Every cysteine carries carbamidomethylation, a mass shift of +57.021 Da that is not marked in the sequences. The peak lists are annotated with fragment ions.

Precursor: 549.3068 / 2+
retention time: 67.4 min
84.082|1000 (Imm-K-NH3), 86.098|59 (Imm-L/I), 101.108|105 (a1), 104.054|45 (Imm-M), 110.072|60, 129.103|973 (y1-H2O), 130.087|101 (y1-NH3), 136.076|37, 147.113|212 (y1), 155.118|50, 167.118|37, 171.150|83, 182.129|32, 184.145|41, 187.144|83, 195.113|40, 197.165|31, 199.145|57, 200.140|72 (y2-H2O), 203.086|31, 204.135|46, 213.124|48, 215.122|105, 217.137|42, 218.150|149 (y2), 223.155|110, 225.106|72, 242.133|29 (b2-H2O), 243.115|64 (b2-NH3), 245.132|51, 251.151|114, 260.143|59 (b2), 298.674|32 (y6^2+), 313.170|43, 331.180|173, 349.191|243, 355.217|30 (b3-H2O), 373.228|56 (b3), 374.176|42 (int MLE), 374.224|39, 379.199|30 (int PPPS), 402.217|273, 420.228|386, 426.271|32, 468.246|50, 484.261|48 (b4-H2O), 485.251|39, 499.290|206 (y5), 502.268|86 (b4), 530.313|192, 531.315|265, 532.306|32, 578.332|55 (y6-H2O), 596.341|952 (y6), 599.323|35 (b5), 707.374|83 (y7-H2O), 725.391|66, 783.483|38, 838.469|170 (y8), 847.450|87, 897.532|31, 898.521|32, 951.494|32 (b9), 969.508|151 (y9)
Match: KMLEPPPSAK (confidence 0.99)
Mods: none | Chemical formula: C49H84N12O14S | Matched intensity: 60% | Bond coverage: 7 of 9 | Protein's organism: Homo sapiens | Precursor neutral mass: 1096.599 Da | Order not shown by the fragments: P6-S8

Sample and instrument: The sample was sourced from Homo sapiens. The fragmentation method was HCD.